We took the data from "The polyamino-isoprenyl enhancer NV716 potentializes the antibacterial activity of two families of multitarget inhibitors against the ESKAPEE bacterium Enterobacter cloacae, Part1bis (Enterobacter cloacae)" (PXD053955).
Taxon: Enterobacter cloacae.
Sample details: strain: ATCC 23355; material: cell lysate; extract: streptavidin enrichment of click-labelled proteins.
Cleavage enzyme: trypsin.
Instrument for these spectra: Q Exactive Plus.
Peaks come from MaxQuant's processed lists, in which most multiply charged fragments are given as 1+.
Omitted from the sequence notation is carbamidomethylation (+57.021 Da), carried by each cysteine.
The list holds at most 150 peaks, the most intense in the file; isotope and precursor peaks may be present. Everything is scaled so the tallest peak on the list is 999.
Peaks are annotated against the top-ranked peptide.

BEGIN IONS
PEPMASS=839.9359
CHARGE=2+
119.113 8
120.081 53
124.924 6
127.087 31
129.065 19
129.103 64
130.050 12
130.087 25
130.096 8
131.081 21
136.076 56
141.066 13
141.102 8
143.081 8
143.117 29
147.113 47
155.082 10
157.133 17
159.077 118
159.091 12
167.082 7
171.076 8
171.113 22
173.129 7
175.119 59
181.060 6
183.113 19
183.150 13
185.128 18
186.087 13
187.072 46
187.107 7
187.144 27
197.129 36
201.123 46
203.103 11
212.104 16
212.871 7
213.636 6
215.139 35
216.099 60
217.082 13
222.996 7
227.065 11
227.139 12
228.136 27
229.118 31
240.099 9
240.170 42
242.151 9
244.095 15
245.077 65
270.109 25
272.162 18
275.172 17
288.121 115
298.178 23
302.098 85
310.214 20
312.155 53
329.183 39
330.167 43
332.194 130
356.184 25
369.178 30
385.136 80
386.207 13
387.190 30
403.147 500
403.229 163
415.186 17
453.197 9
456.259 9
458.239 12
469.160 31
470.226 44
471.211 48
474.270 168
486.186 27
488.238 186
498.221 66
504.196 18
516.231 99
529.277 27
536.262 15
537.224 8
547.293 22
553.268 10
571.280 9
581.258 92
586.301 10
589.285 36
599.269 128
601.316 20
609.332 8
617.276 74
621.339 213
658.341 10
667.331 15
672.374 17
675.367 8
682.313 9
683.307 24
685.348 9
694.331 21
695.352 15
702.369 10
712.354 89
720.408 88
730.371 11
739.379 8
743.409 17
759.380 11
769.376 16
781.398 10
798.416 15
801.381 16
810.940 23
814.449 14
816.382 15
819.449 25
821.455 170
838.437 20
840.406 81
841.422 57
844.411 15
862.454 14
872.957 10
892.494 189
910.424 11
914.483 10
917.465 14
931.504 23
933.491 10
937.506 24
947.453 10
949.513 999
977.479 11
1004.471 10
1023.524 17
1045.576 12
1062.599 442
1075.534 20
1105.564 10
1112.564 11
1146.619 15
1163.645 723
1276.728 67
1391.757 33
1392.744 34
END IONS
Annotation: y1 147.113, y2 275.172, y3 332.194, y4 403.229, y5 474.270, y6 621.339, y7 720.408, y8 821.455, y9 892.494, y10 949.513, y11 1062.599, y12 1163.645, y13 1276.728, y14 1391.757, b2 159.077, b3 288.121, b4 403.147, b5 516.231, b6 617.276, b7 730.371, y1-H2O 129.103, y1-NH3 130.087, y4-NH3 386.207, y10-H2O 931.504, y11-NH3 1045.576, y12-NH3 1146.619, b2-H2O 141.066, b3-H2O 270.109, b4-H2O 385.136, b5-H2O 498.221, b6-H2O 599.269, b7-H2O 712.354, b8-H2O 769.376, a2 131.081, a5 488.238, a6 589.285, a7 702.369, internal GA 129.065, internal AA 143.081, internal LG-CO 143.117, internal LG 171.113, internal TV-CO 173.129, internal TV-H2O 183.113, internal GQ 186.087, internal GE 187.072, internal IT-CO 187.144, internal IT-H2O 197.129, internal TV 201.123, internal IT 215.139, internal ED-CO 217.082, internal ED-H2O 227.065, internal DI 229.118, internal LGA 242.151, internal ED 245.077, internal TLG 272.162, internal GED 302.098, internal DIT-H2O 312.155, internal GATV 329.183, internal DIT 330.167, internal GEDI 415.186, Imm-F 120.081
Peptide candidates:
1. TGEDITLGATVFAAGQK (0.99)
PTMs: none
Formula: C73H119N19O26
Calculated monoisotopic mass: 1677.8574 Da
Mass error: -0.1 ppm
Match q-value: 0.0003
Observed mass: 1677.857 Da
Residues the ladder does not order: T1-G2